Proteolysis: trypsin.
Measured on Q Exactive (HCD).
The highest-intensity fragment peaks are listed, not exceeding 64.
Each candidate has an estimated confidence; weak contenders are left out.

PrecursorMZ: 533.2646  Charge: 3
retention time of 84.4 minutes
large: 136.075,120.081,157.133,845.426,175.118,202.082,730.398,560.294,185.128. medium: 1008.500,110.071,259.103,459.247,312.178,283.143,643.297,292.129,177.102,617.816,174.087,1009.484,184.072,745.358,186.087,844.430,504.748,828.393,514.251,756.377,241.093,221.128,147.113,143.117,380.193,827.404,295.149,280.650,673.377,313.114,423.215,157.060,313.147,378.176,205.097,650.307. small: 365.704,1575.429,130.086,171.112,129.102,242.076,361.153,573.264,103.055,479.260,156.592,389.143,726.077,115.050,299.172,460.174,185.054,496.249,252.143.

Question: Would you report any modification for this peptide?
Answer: Yes, this peptide carries deamidation on N8.

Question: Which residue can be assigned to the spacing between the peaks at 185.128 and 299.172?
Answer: Taking the difference yields 114.044, in agreement with asparagine (N), residue mass 114.043.

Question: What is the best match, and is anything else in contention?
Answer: {"LANSGFYN[Deamidated]GLTFHR": "99%"}

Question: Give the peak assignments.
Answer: 110.071 is Imm-H, 120.081 is Imm-F, 136.075 is Imm-Y, 143.117 is internal-GL-CO, 156.592 is y2 2+, 157.133 is a2, 171.112 is internal-GL, 174.087 is internal-NS-CO, 175.118 is y1, 177.102 is internal-GF-CO, 184.072 is internal-NS-H2O, 185.128 is b2, 186.087 is internal-AN, 202.082 is internal-NS, 205.097 is internal-GF, 241.093 is internal-NSG-H2O, 259.103 is internal-NSG, 280.650 is y4 2+, 292.129 is internal-SGF, 295.149 is y2-NH3, 299.172 is b3, 312.178 is y2, 365.704 is y6 2+, 423.215 is y7 2+, 459.247 is y3, 504.748 is y8 2+, 560.294 is y4, 573.264 is b6-NH3, 650.307 is y11 2+, 673.377 is y5, 730.398 is y6, 828.393 is y7-NH3, 845.426 is y7

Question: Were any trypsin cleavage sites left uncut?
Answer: None were missed.

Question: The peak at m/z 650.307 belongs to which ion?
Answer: Identity of m/z 650.307: y11 2+ - the last 11 residues (SGFYNGLTFHR), charge 2+.